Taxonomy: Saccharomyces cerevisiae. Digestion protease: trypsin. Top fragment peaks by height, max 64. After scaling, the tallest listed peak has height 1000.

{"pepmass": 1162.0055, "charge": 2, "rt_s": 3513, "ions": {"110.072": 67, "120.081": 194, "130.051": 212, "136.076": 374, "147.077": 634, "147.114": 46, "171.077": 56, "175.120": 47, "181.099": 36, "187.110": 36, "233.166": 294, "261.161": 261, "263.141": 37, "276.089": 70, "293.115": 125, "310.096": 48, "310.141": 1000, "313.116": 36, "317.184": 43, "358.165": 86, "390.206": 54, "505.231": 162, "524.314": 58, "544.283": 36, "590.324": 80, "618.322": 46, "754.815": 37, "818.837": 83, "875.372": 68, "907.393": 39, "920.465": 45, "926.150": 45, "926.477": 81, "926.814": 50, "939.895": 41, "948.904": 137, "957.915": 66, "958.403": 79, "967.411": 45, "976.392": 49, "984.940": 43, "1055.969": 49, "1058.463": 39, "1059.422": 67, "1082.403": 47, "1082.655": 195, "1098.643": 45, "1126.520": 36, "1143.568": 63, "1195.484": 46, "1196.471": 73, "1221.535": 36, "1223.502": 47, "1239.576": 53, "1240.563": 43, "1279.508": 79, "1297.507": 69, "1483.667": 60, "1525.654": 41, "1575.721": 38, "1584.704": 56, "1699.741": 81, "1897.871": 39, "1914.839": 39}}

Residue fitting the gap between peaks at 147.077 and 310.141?
They sit 163.064 apart, and that matches tyrosine (Y) (residue mass 163.063).

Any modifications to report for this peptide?
No modification to report.

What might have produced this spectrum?
FLEDLGYTYHDETDNTVYQ
Estimated confidence: very strong, 99%
Also possible: none close

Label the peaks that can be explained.
110.072 (imm H), 120.081 (imm F), 130.051 (y1-NH3), 136.076 (imm Y), 147.077 (y1), 233.166 (a2), 261.161 (b2), 263.141 (internal VY), 293.115 (y2-NH3), 310.141 (y2), 358.165 (internal LED), 390.206 (b3), 505.231 (b4), 590.324 (a5), 618.322 (b5), 907.393 (b15^2), 948.904 (b16-H2O^2), 957.915 (b16^2), 958.403 (y16-H2O^2), 967.411 (y16^2), 1221.535 (b10-H2O), 1239.576 (b10), 1483.667 (b12), 1584.704 (b13), 1699.741 (b14), 1914.839 (b16)

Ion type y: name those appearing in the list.
y1, y2 and y16.

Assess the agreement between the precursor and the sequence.
theoretical_mz=1162.0055; error=0.0 ppm.

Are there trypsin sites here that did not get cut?
No missed sites.